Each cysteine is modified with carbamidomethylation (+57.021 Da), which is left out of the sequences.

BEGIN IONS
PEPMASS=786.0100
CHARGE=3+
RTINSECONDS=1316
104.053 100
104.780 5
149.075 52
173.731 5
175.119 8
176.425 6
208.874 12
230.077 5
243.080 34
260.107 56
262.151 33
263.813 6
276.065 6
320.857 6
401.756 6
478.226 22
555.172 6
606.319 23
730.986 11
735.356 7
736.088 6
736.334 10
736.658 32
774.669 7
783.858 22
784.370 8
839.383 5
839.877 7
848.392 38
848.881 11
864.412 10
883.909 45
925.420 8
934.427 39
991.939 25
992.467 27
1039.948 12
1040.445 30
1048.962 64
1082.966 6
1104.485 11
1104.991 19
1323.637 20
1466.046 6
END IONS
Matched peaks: y1 = 175.12; y2 = 262.15; y4 = 478.23; y5 = 606.32; y6 = 735.36; y7 = 864.41; y11 = 1323.64; y13^2+ = 783.86; y14^2+ = 848.39; y15^2+ = 883.91; y16^2+ = 934.43; y17^2+ = 991.94; y18^2+ = 1048.96; b2 = 260.11; y14-H2O^2+ = 839.38; y14-NH3^2+ = 839.88; y16-H2O^2+ = 925.42; y18-H2O^2+ = 1039.95; y18-NH3^2+ = 1040.45; y19-NH3^2+ = 1104.49; b2-NH3 = 243.08; internal-ND = 230.08; immonium M = 104.05; y19-NH3^2+ isotope = 1104.99
Likeliest peptide: MQNDTAENETTEKEEKSESR
Confidence: 99%
Modifications: none
Molecular formula: C91H150N28O43S
Calculated monoisotopic mass: 2355.0132 Da
Precursor error: -2.1 ppm
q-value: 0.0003
Source protein: Caldesmon (CALD1, Q05682)
Organism: Homo sapiens
Order not fixed by the main ion series: M1-Q2, N8-E9, T10-K13, S17-E18

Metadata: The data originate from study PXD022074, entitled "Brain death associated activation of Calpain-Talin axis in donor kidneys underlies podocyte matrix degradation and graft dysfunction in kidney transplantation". The sample is from Homo sapiens. Sample conditions: run type: fraction series; material: kidney cortex biopsy, pooled; fraction: gel slice 10. Digestion was done with trypsin. MS used: Q Exactive HF.